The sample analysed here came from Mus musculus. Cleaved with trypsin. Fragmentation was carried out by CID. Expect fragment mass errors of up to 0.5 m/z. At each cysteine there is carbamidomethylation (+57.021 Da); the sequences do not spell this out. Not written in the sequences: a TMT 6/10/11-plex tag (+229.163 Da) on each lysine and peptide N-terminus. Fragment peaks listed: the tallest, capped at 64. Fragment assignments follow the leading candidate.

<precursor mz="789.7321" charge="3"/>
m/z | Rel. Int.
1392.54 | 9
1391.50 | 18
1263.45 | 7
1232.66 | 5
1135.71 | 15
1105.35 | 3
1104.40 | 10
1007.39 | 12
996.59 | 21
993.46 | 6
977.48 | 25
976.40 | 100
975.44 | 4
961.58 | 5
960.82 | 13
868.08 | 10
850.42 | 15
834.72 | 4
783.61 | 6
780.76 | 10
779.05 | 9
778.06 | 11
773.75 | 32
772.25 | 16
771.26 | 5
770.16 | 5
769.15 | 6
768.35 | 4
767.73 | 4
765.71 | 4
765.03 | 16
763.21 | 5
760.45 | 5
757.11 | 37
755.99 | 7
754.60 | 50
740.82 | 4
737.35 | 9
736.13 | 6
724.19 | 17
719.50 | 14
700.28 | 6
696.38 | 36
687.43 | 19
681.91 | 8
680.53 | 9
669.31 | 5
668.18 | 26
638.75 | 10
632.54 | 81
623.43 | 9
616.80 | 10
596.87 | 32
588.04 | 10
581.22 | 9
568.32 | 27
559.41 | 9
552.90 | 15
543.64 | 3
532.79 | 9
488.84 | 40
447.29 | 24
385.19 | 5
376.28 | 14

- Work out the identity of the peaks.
  y1 +K	376.28
y2 +A	447.29
y6	976.40
y6 2+	488.84
y7 +Q	1104.40
y7 2+	552.90
y9 +GA	1232.66
y9 2+	616.80
y13 2+	773.75
y15 2+ +PG	850.42
y17 2+ +YS	975.44
b3 +TSY	581.22
b4 +S	668.18
b8	1007.39
b9 2+ +G	532.79
b10 2+ +A	568.32
b11 2+ +G	596.87
b12 +A	1263.45
b12 2+	632.54
b13 +Q	1391.50
b13 2+	696.38
b16 2+ +PDM	868.08
b17 2+ +W	960.82
b18 2+ +A	996.59
b10-H2O 2+	559.41
b12-H2O 2+	623.43
b13-H2O 2+	687.43
a5	737.35
b4 isotope	669.31
y6 isotope	977.48
y7 isotope	1105.35
b13 isotope	1392.54

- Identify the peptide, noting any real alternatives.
  TSYSPGGQGAGAQPDMWAK - near certain, 99%

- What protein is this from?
  Prickle-like protein 2 (Prickle2, Q80Y24), residues 426 to 444.

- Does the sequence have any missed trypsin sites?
  No, none.

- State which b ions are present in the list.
  b3, b4, b8, b9, b10, b11, b12, b13, b16, b17 and b18.